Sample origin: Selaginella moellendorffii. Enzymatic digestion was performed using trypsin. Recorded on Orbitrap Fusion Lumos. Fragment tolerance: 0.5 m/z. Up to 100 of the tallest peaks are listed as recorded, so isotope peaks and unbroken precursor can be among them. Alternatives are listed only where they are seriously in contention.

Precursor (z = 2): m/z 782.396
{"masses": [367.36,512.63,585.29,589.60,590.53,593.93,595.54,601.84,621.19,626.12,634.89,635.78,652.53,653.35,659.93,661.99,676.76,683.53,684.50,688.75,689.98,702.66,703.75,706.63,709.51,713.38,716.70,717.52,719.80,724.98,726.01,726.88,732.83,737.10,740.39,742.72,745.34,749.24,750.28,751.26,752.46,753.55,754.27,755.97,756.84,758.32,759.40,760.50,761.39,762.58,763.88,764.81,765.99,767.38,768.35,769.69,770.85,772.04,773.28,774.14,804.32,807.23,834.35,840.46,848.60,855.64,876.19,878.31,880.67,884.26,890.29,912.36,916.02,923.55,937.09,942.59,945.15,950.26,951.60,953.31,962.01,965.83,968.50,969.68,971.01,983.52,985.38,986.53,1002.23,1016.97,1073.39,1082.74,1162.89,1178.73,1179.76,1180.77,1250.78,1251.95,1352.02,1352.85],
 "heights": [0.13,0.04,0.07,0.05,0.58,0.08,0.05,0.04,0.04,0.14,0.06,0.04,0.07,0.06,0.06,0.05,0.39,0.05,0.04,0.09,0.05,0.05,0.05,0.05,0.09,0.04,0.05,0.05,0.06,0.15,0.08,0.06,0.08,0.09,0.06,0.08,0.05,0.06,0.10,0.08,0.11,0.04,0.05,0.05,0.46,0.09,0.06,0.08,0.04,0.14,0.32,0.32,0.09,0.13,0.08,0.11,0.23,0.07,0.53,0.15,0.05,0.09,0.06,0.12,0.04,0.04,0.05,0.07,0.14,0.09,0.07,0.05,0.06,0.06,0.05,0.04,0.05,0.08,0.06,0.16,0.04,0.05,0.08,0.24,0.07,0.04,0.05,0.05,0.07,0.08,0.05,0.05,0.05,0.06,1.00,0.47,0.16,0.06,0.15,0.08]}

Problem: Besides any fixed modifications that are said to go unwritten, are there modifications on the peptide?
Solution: Modifications to report: none.

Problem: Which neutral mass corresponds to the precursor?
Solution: Neutral mass = 2 × (m/z − 1.00728) = 1562.777 Da.

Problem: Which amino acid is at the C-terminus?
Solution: Arginine, symbol R.

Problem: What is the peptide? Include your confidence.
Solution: IVTAPIEMNQEYR - 99%

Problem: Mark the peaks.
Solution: {"709.51": "y5+", "840.46": "y6+", "1082.74": "y8+", "1179.76": "y9+", "590.53": "y9++", "1250.78": "y10+", "626.12": "y10++", "1352.02": "y11+", "676.76": "y11++", "855.64": "b8+", "367.36": "b4-H2O+", "706.63": "b7-H2O+", "969.68": "b9+ or y7+", "773.28": "precursor-H2O++", "1180.77": "y9+ 13C", "1251.95": "y10+ 13C", "1352.85": "y11+ 13C"}

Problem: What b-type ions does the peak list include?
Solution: b8.

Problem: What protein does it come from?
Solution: NADH dehydrogenase [ubiquinone] iron-sulfur protein 3 (nad9, F2YI97), residues 164 to 176.

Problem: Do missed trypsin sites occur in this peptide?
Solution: The peptide contains none.